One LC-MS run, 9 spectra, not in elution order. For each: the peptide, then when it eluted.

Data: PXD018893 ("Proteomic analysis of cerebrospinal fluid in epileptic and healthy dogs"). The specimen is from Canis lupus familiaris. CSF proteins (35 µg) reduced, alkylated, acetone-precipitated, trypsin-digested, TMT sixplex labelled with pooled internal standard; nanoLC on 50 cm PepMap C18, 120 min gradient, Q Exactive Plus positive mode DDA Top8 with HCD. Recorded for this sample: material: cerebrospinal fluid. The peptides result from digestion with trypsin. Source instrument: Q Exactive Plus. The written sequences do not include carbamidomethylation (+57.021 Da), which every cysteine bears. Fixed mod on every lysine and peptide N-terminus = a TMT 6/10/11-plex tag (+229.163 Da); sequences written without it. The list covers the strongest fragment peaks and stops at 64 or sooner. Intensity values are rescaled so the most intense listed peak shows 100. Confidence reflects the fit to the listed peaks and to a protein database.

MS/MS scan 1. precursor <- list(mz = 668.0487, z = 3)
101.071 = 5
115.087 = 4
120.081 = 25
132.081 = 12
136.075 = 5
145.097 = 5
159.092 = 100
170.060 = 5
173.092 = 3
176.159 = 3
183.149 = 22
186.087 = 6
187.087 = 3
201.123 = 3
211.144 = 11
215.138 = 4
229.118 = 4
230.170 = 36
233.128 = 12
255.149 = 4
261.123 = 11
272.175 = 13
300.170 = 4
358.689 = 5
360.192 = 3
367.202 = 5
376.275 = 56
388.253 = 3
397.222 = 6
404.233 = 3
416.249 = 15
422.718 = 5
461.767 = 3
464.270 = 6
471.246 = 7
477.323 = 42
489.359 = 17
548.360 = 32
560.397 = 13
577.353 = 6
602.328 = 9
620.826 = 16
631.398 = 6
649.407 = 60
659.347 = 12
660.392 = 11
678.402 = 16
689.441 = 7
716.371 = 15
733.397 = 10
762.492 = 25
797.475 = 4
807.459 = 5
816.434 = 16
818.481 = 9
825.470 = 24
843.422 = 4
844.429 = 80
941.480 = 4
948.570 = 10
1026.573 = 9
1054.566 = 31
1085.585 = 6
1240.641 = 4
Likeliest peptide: WWGGQPLWITATK (prob. 99%)
Assigned peaks: {"376.275": "y_1 +K", "477.323": "y_2 +T", "548.360": "y_3 +A", "649.407": "y_4 +T", "762.492": "y_5 +I", "948.570": "y_6 +W", "416.249": "b_1 +W", "602.328": "b_2 +W", "659.347": "b_3 +G", "716.371": "b_4 +G", "844.429": "b_5 +Q", "941.480": "b_6 +P", "1054.566": "b_7 +L", "1240.641": "b_8 +W", "631.398": "y_4-H2O", "388.253": "a_1", "816.434": "a_5", "1026.573": "a_7", "145.097": "internal TA-CO", "173.092": "internal TA", "183.149": "internal PL-CO", "186.087": "internal GQ", "211.144": "internal PL", "215.138": "internal IT", "272.175": "internal LW-CO", "300.170": "internal LW", "397.222": "internal PLW", "101.071": "imm(Q)", "159.092": "imm(W)", "230.170": "whole tag"}
Eluted at 113.3 min

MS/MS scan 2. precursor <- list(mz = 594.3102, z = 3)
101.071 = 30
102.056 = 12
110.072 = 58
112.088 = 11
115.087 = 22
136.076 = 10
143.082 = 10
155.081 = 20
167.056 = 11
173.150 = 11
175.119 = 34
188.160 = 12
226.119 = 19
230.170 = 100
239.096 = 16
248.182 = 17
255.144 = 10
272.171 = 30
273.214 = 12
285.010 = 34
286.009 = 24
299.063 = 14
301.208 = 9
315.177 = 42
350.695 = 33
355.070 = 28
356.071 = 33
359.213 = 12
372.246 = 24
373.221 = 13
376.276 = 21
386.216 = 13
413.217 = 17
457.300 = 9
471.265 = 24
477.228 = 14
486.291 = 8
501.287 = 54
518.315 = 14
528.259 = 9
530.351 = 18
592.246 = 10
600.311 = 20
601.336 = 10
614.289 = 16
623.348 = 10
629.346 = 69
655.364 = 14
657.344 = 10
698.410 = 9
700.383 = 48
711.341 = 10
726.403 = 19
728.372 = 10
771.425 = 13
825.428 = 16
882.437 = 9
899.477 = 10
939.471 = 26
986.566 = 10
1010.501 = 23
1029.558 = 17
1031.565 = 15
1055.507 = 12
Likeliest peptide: AAEQAAAGGPQEAQPR (prob. 99%)
Assigned peaks: {"175.119": "y_1 +R", "272.171": "y_2 +P", "471.265": "y_4 +AQ", "600.311": "y_5 +E", "728.372": "y_6 +Q", "825.428": "y_7 +P", "413.217": "y_7^2", "882.437": "y_8 +G", "939.471": "y_9 +G", "1010.501": "y_10 +A", "301.208": "b_1 +A", "372.246": "b_2 +A", "501.287": "b_3 +E", "629.346": "b_4 +Q", "700.383": "b_5 +A", "771.425": "b_6 +A", "899.477": "b_8 +AG", "255.144": "y_2-NH3", "711.341": "y_6-NH3", "273.214": "a_1", "101.071": "imm(Q)", "102.056": "imm(E)", "112.088": "imm(R-NH3)", "230.170": "whole tag"}
Eluted at 48.4 min

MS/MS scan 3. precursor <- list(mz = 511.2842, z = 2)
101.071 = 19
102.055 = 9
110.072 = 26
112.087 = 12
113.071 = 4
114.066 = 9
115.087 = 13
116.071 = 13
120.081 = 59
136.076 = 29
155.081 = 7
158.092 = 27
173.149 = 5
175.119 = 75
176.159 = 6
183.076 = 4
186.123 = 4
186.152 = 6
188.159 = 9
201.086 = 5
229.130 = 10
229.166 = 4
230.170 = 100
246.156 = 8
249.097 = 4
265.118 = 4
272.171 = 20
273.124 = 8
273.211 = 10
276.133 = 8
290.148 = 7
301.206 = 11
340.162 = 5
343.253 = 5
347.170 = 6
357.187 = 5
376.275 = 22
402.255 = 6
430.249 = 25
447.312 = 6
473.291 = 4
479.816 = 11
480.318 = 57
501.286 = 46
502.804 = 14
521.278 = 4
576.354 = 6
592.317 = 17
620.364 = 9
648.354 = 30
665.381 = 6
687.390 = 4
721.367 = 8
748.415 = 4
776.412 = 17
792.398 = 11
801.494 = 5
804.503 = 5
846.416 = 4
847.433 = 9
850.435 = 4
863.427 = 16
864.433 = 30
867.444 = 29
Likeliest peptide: AEAFQAR (prob. 99%)
Assigned peaks: {"175.119": "y_1 +R", "246.156": "y_2 +A", "521.278": "y_4 +FQ", "592.317": "y_5 +A", "721.367": "y_6 +E", "301.206": "b_1 +A", "430.249": "b_2 +E", "501.286": "b_3 +A", "648.354": "b_4 +F", "776.412": "b_5 +Q", "158.092": "y_1-NH3", "229.130": "y_2-NH3", "357.187": "y_3-NH3", "273.211": "a_1", "402.255": "a_2", "473.291": "a_3", "620.364": "a_4", "748.415": "a_5", "347.170": "internal AFQ", "101.071": "imm(Q)", "102.055": "imm(E)", "112.087": "imm(R-NH3)", "120.081": "imm(F)", "230.170": "whole tag"}
Eluted at 52.0 min

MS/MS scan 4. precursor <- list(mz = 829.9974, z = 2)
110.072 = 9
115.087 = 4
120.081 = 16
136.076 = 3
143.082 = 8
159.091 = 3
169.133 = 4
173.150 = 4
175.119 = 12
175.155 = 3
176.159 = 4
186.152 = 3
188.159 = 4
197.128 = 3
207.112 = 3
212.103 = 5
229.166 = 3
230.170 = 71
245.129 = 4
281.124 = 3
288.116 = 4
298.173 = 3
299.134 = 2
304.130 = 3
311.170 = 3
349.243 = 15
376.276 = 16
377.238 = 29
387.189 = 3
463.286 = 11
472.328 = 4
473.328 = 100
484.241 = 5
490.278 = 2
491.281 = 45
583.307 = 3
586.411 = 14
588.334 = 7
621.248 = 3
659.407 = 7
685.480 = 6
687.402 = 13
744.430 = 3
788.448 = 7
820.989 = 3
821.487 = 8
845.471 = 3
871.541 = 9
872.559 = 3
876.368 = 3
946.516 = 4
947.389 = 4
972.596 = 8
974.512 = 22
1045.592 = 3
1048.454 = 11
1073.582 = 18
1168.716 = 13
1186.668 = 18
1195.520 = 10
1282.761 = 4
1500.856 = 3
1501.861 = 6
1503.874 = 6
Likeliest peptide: FNPVTGEVLPK (prob. 99%)
Assigned peaks: {"376.276": "y_1 +K", "473.328": "y_2 +P", "586.411": "y_3 +L", "685.480": "y_4 +V", "871.541": "y_6 +GE", "972.596": "y_7 +T", "1168.716": "y_9 +PV", "1282.761": "y_10 +N", "377.238": "b_1 +F", "491.281": "b_2 +N", "588.334": "b_3 +P", "687.402": "b_4 +V", "788.448": "b_5 +T", "845.471": "b_6 +G", "974.512": "b_7 +E", "1073.582": "b_8 +V", "1186.668": "b_9 +L", "349.243": "a_1", "463.286": "a_2", "659.407": "a_4", "946.516": "a_7", "1045.592": "a_8", "820.989": "precursor-H2O^2", "821.487": "precursor-NH3^2", "169.133": "internal PV-CO", "197.128": "internal PV", "212.103": "internal NP", "288.116": "internal TGE", "298.173": "internal PVT", "311.170": "internal NPV", "387.189": "internal VTGE", "484.241": "internal PVTGE", "583.307": "internal PVTGEV", "120.081": "imm(F)", "230.170": "whole tag"}
Eluted at 90.0 min

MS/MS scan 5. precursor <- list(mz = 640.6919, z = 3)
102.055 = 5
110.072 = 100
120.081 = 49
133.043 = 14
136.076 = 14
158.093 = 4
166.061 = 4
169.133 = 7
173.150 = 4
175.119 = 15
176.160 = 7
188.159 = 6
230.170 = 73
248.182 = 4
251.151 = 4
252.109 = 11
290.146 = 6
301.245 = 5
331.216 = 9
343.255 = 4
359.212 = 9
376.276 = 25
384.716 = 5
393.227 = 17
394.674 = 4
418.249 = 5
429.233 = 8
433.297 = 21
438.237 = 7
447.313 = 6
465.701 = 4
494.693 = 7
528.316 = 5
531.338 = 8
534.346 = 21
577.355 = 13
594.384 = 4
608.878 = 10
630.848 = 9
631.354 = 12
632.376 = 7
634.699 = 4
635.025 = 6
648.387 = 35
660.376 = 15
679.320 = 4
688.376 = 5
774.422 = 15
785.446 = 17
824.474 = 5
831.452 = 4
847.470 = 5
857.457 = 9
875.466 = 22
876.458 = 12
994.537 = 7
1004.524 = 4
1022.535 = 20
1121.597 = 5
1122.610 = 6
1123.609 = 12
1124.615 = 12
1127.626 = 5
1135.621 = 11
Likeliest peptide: TSLENTFIHNTGK (prob. 99%)
Assigned peaks: {"376.276": "y_1 +K", "433.297": "y_2 +G", "534.346": "y_3 +T", "648.387": "y_4 +N", "785.446": "y_5 +H", "393.227": "y_5^2", "630.848": "y_9^2", "331.216": "b_1 +T", "418.249": "b_2 +S", "531.338": "b_3 +L", "660.376": "b_4 +E", "774.422": "b_5 +N", "875.466": "b_6 +T", "1022.535": "b_7 +F", "1135.621": "b_8 +I", "384.716": "y_5-NH3^2", "857.457": "b_6-H2O", "1004.524": "b_7-H2O", "847.470": "a_6", "994.537": "a_7", "251.151": "internal IH", "252.109": "internal HN", "102.055": "imm(E)", "110.072": "imm(H)", "120.081": "imm(F)", "230.170": "whole tag", "631.354": "y_9^2 13C"}
Eluted at 75.7 min

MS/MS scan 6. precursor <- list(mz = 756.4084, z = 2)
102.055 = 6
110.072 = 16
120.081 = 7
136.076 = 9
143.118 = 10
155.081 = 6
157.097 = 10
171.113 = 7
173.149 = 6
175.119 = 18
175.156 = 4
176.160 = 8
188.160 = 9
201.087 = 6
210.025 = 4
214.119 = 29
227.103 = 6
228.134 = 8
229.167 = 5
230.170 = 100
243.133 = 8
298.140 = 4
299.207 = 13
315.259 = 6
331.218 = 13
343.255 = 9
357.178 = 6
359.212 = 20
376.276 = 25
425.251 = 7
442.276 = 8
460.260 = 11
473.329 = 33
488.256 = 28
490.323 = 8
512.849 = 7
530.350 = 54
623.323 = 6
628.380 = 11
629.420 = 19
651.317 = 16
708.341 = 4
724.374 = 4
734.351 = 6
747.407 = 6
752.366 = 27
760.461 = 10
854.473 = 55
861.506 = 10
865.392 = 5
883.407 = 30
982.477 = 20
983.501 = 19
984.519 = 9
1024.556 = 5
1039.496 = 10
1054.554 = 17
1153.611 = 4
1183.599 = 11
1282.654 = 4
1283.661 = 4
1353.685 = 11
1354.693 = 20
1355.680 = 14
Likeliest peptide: EEYTMVGPK (prob. 90%)
Assigned peaks: {"376.276": "y_1 +K", "473.329": "y_2 +P", "530.350": "y_3 +G", "629.420": "y_4 +V", "760.461": "y_5 +M", "861.506": "y_6 +T", "1153.611": "y_8 +EY", "359.212": "b_1 +E", "488.256": "b_2 +E", "651.317": "b_3 +Y", "752.366": "b_4 +T", "883.407": "b_5 +M", "982.477": "b_6 +V", "1039.496": "b_7 +G", "734.351": "b_4-H2O", "865.392": "b_5-H2O", "331.218": "a_1", "460.260": "a_2", "623.323": "a_3", "724.374": "a_4", "747.407": "precursor-H2O^2", "155.081": "internal GP", "157.097": "internal VG", "102.055": "imm(E)", "136.076": "imm(Y)", "230.170": "whole tag"}
Eluted at 72.6 min

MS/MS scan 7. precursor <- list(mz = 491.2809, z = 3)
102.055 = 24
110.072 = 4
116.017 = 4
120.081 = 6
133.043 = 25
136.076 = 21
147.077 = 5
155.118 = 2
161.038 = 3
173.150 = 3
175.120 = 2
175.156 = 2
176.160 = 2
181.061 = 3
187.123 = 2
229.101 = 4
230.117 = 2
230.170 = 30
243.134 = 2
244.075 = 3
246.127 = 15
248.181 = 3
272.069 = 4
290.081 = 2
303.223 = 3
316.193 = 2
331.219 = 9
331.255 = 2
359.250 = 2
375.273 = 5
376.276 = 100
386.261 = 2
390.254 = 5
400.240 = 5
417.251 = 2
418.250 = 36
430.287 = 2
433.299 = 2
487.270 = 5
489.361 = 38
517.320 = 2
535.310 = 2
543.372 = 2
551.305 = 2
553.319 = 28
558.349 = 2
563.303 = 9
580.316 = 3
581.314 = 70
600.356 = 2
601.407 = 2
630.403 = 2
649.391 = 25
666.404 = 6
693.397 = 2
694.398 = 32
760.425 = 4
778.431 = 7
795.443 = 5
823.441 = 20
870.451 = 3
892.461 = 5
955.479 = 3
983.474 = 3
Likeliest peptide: TSYLECIK (prob. 99%)
Assigned peaks: {"376.276": "y_1 +K", "489.361": "y_2 +I", "649.391": "y_3 +C", "778.431": "y_4 +E", "331.219": "b_1 +T", "418.250": "b_2 +S", "581.314": "b_3 +Y", "694.398": "b_4 +L", "823.441": "b_5 +E", "983.474": "b_6 +C", "359.250": "y_1-NH3", "760.425": "y_4-H2O", "400.240": "b_2-H2O", "563.303": "b_3-H2O", "303.223": "a_1", "390.254": "a_2", "553.319": "a_3", "666.404": "a_4", "795.443": "a_5", "955.479": "a_6", "243.134": "internal LE", "272.069": "internal EC-H2O", "290.081": "internal EC", "102.055": "imm(E)", "133.043": "imm(C(cam))", "136.076": "imm(Y)", "230.170": "whole tag"}
Eluted at 80.7 min

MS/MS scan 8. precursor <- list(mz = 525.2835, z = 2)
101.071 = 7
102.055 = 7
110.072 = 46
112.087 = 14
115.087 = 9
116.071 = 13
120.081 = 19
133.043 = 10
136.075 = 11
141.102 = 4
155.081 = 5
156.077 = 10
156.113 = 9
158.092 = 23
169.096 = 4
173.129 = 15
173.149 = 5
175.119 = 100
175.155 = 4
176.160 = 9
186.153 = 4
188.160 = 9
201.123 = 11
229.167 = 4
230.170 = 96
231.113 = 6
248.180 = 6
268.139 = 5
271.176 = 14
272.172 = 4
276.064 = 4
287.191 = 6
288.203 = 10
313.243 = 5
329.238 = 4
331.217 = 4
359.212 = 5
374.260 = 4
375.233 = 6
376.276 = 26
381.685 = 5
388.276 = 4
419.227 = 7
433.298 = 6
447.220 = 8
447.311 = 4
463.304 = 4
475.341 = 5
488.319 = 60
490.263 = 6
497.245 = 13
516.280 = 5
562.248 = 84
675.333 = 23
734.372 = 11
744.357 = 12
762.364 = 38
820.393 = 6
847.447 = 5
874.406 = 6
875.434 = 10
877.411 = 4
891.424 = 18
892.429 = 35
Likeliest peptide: GCDLSIR (prob. 99%)
Assigned peaks: {"175.119": "y_1 +R", "288.203": "y_2 +I", "375.233": "y_3 +S", "488.319": "y_4 +L", "287.191": "b_1 +G", "447.220": "b_2 +C", "562.248": "b_3 +D", "675.333": "b_4 +L", "762.364": "b_5 +S", "158.092": "y_1-NH3", "271.176": "y_2-NH3", "744.357": "b_5-H2O", "419.227": "a_2", "734.372": "a_5", "516.280": "precursor-H2O^2", "173.129": "internal LS-CO", "201.123": "internal LS", "276.064": "internal CD", "112.087": "imm(R-NH3)", "133.043": "imm(C(cam))", "230.170": "whole tag"}
Eluted at 59.1 min

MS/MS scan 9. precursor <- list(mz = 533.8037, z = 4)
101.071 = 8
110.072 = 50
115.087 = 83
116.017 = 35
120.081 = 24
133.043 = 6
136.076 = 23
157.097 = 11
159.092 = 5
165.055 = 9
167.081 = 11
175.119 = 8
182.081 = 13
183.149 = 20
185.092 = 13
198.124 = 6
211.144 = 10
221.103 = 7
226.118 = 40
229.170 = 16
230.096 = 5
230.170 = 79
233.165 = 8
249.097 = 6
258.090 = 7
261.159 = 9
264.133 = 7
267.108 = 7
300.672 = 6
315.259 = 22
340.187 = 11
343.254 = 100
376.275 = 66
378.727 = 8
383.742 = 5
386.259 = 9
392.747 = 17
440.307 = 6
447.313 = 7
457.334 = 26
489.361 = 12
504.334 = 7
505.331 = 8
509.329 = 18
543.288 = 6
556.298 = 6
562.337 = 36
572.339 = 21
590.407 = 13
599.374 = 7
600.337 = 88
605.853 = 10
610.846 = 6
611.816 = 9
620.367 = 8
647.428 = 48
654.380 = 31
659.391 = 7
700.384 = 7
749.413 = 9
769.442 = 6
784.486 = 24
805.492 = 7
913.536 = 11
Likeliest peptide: IPCPQPSPIEHGTIK (prob. 99%)
Assigned peaks: {"376.275": "y_1 +K", "489.361": "y_2 +I", "590.407": "y_3 +T", "647.428": "y_4 +G", "784.486": "y_5 +H", "392.747": "y_5^2", "913.536": "y_6 +E", "562.337": "y_8^2 +PI", "605.853": "y_9^2 +S", "654.380": "y_10^2 +P", "343.254": "b_1 +I", "440.307": "b_2 +P", "600.337": "b_3 +C", "383.742": "y_5-H2O^2", "315.259": "a_1", "572.339": "a_3", "157.097": "internal PS-CO", "167.081": "internal PS-H2O", "183.149": "internal PI-CO", "185.092": "internal PS", "198.124": "internal PQ-CO", "211.144": "internal PI", "226.118": "internal PQ", "230.096": "internal PC-CO", "249.097": "internal EH-H2O", "258.090": "internal PC", "267.108": "internal EH", "340.187": "internal PIE", "101.071": "imm(Q)", "110.072": "imm(H)", "133.043": "imm(C(cam))", "230.170": "whole tag"}
Eluted at 73.3 min